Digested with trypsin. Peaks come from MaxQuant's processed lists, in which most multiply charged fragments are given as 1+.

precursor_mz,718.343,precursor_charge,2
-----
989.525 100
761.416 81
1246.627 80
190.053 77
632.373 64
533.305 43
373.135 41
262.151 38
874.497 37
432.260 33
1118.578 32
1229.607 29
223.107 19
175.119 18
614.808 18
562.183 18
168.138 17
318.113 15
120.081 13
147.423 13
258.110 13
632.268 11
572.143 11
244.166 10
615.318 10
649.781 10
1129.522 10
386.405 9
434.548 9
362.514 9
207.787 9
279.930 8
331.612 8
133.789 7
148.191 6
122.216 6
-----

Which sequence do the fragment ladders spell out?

Taking the precursor at m/z 718.343 with its charge of 2+, we get a neutral mass of 1434.671 Da.

The y series goes from the C-terminus, and its starting value is water plus a proton (19.018):
y1 175.119: +156.101 = R
y2 262.151: +87.032 = S
y4 432.260: +170.109 = a gap that may be A + V, or G + L/I (this step gives no order)
y5 533.305: +101.045 = T
y6 632.373: +99.068 = V
y7 761.416: +129.043 = E
y8 874.497: +113.081 = L/I
y9 989.525: +115.028 = D
y10 1118.578: +129.053 = E
y11 1246.627: +128.049 = Q
From the last y ion to the intact peptide (MH+): 189.05 = M(+15.99) with the terminal +42.01

For the b series, read from the N-terminus and start from a proton (1.007):
b1 190.053: +189.046 = M(+15.99) with the terminal +42.01
b2 318.113: +128.060 = Q
b4 562.183: +244.070 = a gap that may be D + E, or M(+15.99) + P (this step gives no order)

Reading, N- to C-terminus: [Acetyl]-M[Oxidation]QEDLEVT(170.109 Da)SR (unresolved stretches are given as masses). L = Leu or Ile.

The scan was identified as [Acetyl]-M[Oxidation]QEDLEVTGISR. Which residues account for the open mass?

170.109: GI, 170.106 by calculation
The whole peptide comes to 1434.666 Da, against 1434.671 measured.

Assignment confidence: 99%
Fragment matches: [(175.12, "y1"), (190.05, "b1"), (258.11, "internal QE"), (262.15, "y2"), (318.11, "b2"), (373.14, "internal QED"), (432.26, "y4"), (533.31, "y5"), (562.18, "b4"), (614.81, "y11-H2O^2"), (632.37, "y6"), (761.42, "y7"), (874.50, "y8"), (989.53, "y9"), (1118.58, "y10"), (1229.61, "y11-NH3"), (1246.63, "y11")]